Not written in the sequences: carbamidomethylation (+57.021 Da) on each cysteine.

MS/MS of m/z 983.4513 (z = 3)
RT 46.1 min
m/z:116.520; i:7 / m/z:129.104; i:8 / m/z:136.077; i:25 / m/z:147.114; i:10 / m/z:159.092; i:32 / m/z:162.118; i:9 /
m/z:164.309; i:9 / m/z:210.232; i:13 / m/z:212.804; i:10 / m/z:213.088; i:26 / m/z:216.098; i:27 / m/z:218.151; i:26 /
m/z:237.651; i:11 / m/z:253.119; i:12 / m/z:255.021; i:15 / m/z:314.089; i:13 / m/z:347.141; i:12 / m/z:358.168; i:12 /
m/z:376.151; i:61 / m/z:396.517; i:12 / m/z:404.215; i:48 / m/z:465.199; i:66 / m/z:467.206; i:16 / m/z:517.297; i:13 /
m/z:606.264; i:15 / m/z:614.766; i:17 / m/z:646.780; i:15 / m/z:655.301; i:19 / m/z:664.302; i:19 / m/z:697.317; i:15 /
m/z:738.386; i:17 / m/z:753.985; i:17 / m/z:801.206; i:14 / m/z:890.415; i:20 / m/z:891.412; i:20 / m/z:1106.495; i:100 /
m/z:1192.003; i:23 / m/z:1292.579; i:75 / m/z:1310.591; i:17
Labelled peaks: 147.114: y1; 218.151: y2; 404.215: y4; 517.297: y5; 890.415: y8; 1106.495: y10; 1292.579: y11; 646.780: y11^2; 347.141: b3; 614.766: b11^2; 664.302: b12^2; 129.104: y1-H2O; 606.264: b11-NH3^2; 1310.591: b12-NH3; 655.301: b12-H2O^2; 216.098: int SQ; 159.092: imm. W; 891.412: y8 isotope
Ranked matches:
  MSQENISVHDSVISQWSEEDELADAK with an M+1 precursor: 0.90
Modifications: none
Molecular formula: C123H191N33O49S
Calculated mass: 2946.3189 Da
Backbone bonds with an ion: 10 of 25
Measured neutral mass: 2947.332 Da (M+1 peak)

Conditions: Taxon: Homo sapiens. The digestion used trypsin. Fragmented by HCD.